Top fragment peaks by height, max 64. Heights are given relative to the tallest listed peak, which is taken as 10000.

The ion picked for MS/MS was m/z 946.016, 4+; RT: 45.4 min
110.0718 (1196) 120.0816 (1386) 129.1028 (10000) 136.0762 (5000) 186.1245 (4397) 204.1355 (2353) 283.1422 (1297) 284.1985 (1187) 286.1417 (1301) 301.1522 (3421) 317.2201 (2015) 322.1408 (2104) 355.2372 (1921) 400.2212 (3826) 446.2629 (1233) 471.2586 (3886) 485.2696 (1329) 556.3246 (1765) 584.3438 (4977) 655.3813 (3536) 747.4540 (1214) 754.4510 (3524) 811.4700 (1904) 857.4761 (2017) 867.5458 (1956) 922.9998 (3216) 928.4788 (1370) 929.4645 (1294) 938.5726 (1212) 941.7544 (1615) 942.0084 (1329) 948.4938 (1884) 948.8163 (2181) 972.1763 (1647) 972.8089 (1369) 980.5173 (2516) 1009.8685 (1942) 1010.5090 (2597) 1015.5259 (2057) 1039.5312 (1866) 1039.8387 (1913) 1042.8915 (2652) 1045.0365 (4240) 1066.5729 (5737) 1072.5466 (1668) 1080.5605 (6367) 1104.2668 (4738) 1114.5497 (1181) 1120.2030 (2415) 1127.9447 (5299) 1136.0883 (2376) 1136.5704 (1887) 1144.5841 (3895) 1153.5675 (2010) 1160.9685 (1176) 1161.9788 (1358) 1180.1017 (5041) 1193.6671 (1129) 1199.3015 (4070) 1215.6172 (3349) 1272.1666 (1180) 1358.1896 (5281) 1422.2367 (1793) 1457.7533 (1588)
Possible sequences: {"GKDVAIAVIAKGDLAAQAEDMGLTVIRQEELEELGK": 0.99}
Modifications: none
Monoisotopic mass: 3779.9979 Da
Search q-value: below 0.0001
From protein: Large ribosomal subunit protein uL1 (rpl1, Q6M0L0)
Protein positions: 55-90
Species: Methanococcus maripaludis
Annotated peaks:
129.1028 → y1-H2O
186.1245 → b2
204.1355 → y2
283.1422 → b3-H2O
284.1985 → internal VAI
286.1417 → internal DVA
301.1522 → b3
317.2201 → y3
355.2372 → internal VAIA
400.2212 → b4
446.2629 → y4
471.2586 → b5
584.3438 → b6
655.3813 → b7
754.4510 → b8
811.4700 → b17^2
857.4761 → y15^2
922.9998 → y16^2
928.4788 → y8-H2O
938.5726 → b10
941.7544 → precursor-NH3^4
942.0084 → precursor-NH3^4+i
948.4938 → y26^3
972.1763 → y27^3
980.5173 → y17^2
1009.8685 → y28^3
1042.8915 → y29^3
1045.0365 → y18^2
1066.5729 → y30^3
1080.5605 → y19^2
1104.2668 → y31^3
1127.9447 → y32^3
1144.5841 → y20^2
1160.9685 → y33^3
1180.1017 → y21^2
1199.3015 → y34^3
1215.6172 → y22^2
1272.1666 → y23^2
1358.1896 → y25^2
1422.2367 → y26^2
1457.7533 → y27^2

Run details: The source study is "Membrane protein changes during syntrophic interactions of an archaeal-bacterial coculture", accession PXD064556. Species in the dataset: Nitratidesulfovibrio vulgaris str. Hildenborough and Methanococcus maripaludis S2. Recorded for this sample: material: whole cells; medium: CCMA medium, anaerobic, 37 °C; time: stationary phase. Proteins were subjected to digestion with trypsin. Instrument used: Orbitrap Exploris 480. Fragmentation used: HCD.